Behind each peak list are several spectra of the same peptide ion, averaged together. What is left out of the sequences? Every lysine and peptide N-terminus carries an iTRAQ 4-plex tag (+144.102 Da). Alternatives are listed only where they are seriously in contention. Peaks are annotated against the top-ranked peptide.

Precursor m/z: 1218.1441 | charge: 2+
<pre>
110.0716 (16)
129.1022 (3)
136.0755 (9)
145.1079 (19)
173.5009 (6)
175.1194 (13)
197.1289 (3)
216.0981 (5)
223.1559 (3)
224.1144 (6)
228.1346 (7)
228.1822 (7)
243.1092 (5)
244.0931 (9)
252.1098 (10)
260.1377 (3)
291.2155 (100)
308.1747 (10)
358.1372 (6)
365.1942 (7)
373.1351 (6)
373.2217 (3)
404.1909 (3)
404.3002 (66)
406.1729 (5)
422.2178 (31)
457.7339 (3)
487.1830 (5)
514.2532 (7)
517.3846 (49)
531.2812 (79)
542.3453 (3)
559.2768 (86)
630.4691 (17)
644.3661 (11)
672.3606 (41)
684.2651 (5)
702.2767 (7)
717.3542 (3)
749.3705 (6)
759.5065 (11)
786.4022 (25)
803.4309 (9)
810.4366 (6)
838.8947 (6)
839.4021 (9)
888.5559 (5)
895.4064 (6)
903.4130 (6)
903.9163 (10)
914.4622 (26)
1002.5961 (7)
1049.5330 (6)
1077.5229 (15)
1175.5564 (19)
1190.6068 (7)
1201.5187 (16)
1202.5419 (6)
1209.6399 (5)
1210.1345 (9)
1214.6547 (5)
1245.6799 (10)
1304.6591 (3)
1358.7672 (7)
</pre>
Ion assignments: 291.2155: y_1 +K | 404.3002: y_2 +L | 517.3846: y_3 +L | 630.4691: y_4 +I | 759.5065: y_5 +E | 888.5559: y_6 +E | 1002.5961: y_7 +N | 1245.6799: y_9 +NE | 1358.7672: y_10 +L | 308.1747: b_1 +Y | 422.2178: b_2 +N | 559.2768: b_3 +H | 672.3606: b_4 +I | 786.4022: b_5 +N | 914.4622: b_6 +Q | 1077.5229: b_7 +Y | 1190.6068: b_8 +L | 1304.6591: b_9 +N | 717.3542: b_10++ +E | 838.8947: b_12++ +NE | 903.4130: b_13++ +E | 531.2812: a_3 | 644.3661: a_4 | 1049.5330: a_7 | 1209.6399: p-NH3++ | 216.0981: int. NE-CO | 224.1144: int. NH-CO | 228.1346: int. IN | 243.1092: int. NQ | 244.0931: int. NE | 252.1098: int. NH | 358.1372: int. NEN | 365.1942: int. NHI | 373.1351: int. ENE | 406.1729: int. NQY | 487.1830: int. NENE | 110.0716: imm H | 136.0755: imm Y | 145.1079: intact tag | 839.4021: b_12++ 13C | 903.9163: b_13++ 13C | 1210.1345: p-NH3++ 13C
Peptide call: YNHINQYLNENEEILLK [0.99]
Mods: only the fixed ones | Elemental formula: C104[13C]6H171N27[15N]2O33 | Monoisotopic mass: 2434.2736 Da | Explained intensity: 84% | Backbone bonds with an ion: 16 of 16 | Order not fixed by the main ion series: none

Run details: Sample origin: Plasmodium falciparum. The fragmentation method was HCD.